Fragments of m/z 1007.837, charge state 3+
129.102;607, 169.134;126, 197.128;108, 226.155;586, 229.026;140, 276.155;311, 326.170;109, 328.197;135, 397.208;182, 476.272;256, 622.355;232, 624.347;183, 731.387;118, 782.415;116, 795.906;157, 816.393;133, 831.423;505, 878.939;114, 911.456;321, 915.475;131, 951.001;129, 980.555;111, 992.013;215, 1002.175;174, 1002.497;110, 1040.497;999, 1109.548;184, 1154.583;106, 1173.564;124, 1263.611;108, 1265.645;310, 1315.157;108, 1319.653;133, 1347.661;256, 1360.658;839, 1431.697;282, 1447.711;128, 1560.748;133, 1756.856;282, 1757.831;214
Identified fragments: 169.134 internal PV-CO, 197.128 internal PV, 226.155 internal PK, 276.155 y2, 326.170 internal PVE, 328.197 b3, 397.208 internal PVEA, 476.272 y4, 622.355 internal PKPVEA, 624.347 b7, 731.387 b15++, 782.415 b9, 795.906 b16++, 831.423 b17++, 878.939 y17++, 911.456 b10, 915.475 b19++, 951.001 b20++, 1002.175 precursor-NH3+++, 1040.497 b11, 1109.548 b23++, 1173.564 b24++, 1263.611 y12, 1265.645 b13, 1315.157 b27-H2O++, 1347.661 y27++, 1360.658 y13, 1431.697 y14, 1560.748 y15, 1756.856 y17
Rank 1: KAQGPAASAEEPKPVEAPAAN[+0.9840]SDQTVTVKE (0.75); else KAQGPAASAEEPKPVEAPAANSDQ[+0.9840]TVTVKE (0.15)
The peaks do not settle the modification site.
Protein match: Brain acid soluble protein 1 (BASP1, P80723)
Residues: 198-227
Measured neutral mass: 3020.489 Da

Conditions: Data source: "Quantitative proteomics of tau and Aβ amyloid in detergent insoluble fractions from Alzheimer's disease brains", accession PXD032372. Sample origin: Homo sapiens. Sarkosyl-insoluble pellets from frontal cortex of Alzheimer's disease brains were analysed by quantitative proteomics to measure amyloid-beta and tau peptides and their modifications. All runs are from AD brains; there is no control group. Sample conditions: material: frontal cortex; clinical group: Alzheimer's disease. Peptides were generated by digestion with Lys-N. Tandem mass spectra were obtained on Orbitrap Eclipse by means of HCD fragmentation.